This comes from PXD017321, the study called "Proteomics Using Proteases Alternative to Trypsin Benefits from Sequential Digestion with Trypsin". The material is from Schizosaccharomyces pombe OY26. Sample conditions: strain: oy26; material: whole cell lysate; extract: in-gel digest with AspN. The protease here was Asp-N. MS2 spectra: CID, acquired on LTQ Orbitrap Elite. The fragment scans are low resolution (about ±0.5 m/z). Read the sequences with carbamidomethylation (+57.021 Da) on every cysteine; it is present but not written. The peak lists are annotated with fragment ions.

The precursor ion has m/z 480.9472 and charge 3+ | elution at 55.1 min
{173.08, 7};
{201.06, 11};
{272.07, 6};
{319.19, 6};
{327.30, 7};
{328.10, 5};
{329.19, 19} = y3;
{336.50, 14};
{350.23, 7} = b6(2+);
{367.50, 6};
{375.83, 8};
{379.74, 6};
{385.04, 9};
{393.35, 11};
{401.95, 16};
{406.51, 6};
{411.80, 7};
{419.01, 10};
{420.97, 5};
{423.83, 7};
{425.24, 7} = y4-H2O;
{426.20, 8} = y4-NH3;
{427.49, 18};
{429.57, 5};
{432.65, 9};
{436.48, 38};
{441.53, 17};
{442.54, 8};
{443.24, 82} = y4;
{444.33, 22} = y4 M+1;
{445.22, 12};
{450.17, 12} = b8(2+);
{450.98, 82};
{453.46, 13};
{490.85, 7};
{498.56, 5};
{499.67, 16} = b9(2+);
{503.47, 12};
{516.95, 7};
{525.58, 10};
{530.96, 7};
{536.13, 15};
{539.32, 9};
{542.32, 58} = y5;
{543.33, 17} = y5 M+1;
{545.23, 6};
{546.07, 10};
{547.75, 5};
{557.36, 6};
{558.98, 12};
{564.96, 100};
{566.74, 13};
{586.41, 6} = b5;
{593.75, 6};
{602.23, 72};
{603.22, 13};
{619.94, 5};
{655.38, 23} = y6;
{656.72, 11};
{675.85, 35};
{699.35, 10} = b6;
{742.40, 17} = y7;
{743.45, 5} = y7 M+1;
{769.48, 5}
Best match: DRKVSLSLVNGPR (99%)
Mods: none
Error: -0.8 ppm
Intensity explained: 30%
Source protein: Fatty acid synthase subunit beta (fas1, Q9UUG0)
Position in protein: 359-371
Measured neutral mass: 1439.820 Da
Order not shown by the fragments: D1-S5, G11-R13